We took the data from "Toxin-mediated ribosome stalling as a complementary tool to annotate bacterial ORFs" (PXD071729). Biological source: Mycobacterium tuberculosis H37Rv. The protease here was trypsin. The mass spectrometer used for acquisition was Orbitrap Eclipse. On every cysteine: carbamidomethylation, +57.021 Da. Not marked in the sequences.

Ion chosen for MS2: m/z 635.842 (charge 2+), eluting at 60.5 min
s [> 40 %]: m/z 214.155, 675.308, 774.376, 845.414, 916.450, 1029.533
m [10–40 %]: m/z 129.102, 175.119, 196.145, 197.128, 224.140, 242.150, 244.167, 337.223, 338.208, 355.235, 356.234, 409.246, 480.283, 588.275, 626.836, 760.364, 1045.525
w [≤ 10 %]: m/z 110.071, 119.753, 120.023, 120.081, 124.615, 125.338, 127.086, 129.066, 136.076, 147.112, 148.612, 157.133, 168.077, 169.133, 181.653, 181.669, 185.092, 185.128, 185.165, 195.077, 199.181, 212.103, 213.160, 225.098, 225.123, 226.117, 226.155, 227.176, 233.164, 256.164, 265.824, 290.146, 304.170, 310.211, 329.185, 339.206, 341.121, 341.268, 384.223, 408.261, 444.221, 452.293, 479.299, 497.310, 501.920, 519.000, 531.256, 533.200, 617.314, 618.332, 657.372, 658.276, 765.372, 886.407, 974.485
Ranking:
1. QLLAAVSGSGPDR (prob. 0.99)
Elemental formula: C53H91N17O19 | Calculated monoisotopic mass: 1269.6677 Da | Matched intensity: 72% | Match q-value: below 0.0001 | Organism: Mycobacterium tuberculosis | Order not fixed by the main ion series: Q1-L2, G10-P11
Peaks accounted for: 1029.533 (y11), 916.450 (y10), 675.308 (y7), 845.414 (y9), 774.376 (y8), 214.155 (a2), 338.208 (b3-NH3), 409.246 (b4-NH3), 242.150 (b2), 175.119 (y1), 355.235 (b3), 588.275 (y6), 626.836 (p-H2O++), 224.140 (b2-H2O), 480.283 (b5-NH3), 337.223 (b3-H2O), 479.299 (b5-H2O), 408.261 (b4-H2O), 225.123 (b2-NH3), 531.256 (y5), 185.128 (internal LA), 199.181 (internal LL-CO), 157.133 (internal LA-CO), 444.221 (y4), 658.276 (y7-NH3), 227.176 (internal LL), 290.146 (y2), 329.185 (internal AAVS), 256.164 (internal LAA), 497.310 (b5)